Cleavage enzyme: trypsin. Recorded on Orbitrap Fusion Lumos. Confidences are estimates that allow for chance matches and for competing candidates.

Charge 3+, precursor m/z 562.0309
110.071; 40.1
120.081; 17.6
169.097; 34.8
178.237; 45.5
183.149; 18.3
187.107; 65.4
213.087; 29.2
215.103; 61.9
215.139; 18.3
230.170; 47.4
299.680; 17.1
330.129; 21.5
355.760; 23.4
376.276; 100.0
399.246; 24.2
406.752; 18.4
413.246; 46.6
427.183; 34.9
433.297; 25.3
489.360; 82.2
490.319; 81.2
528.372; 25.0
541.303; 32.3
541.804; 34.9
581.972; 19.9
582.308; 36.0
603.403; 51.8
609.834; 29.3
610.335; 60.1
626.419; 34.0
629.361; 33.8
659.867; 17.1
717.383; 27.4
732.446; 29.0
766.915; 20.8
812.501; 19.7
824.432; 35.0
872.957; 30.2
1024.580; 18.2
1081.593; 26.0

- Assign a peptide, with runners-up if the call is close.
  {"GIK[+229.1629]PITLELGGK[+229.1629]": 0.99}

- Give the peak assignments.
  230.170: tag ion
376.276: y1
433.297: y2
490.319: y3
528.372: b3
603.403: y4
732.446: y5

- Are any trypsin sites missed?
  There are none.

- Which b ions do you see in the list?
  b3.

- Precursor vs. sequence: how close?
  The mass error is +0.5 ppm, as the calculated m/z is 562.0306.

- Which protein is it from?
  Aldehyde dehydrogenase domain-containing protein (ALDH9A1, A0ABI7W1L9), residues 226 to 237.